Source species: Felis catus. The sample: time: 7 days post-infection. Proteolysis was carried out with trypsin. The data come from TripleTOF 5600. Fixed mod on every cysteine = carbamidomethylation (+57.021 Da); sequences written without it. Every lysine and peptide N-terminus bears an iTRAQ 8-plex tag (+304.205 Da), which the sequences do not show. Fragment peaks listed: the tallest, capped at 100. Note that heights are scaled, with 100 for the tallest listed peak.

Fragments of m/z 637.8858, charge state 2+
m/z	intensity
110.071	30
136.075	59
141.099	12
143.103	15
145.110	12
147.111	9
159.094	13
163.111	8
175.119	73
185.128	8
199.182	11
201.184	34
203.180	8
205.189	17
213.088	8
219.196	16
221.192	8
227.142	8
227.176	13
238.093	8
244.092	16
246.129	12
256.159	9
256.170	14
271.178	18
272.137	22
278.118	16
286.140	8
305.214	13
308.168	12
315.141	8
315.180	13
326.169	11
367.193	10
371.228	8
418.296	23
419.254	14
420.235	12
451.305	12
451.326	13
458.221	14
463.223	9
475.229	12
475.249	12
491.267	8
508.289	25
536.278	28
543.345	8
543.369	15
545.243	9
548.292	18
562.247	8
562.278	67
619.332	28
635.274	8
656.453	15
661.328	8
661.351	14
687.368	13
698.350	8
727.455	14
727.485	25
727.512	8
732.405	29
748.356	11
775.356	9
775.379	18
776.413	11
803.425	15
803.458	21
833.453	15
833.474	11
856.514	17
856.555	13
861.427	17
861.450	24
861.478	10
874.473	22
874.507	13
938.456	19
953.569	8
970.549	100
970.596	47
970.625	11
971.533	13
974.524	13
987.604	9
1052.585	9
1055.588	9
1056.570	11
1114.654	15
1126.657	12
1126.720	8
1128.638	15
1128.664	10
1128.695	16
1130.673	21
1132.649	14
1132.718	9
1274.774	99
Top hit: NEALAALLR
Reliability: 99%
Competing matches: none close
Modifications: only the fixed ones | Chemical formula: C49[13C]7H99N16[15N]O16 | Explained intensity: 29% | Cleavages seen: 7 of 8 | Protein: Plastin-3 (PLS3, A0ABI7VY50) | Protein positions: 248-256 | Taxon: Felis catus | Measured neutral mass: 1273.757 Da
Annotated peaks: 175.119 (y_1), 271.178 (y_2-17), 305.214 (tag ion), 419.254 (b_1), 543.369 (y_5), 548.292 (b_2), 619.332 (b_3), 656.453 (y_6), 727.485 (y_7), 732.405 (b_4), 803.458 (b_5), 856.514 (y_8), 874.507 (b_6), 970.549 (b_7-17), 1274.774 (precursor)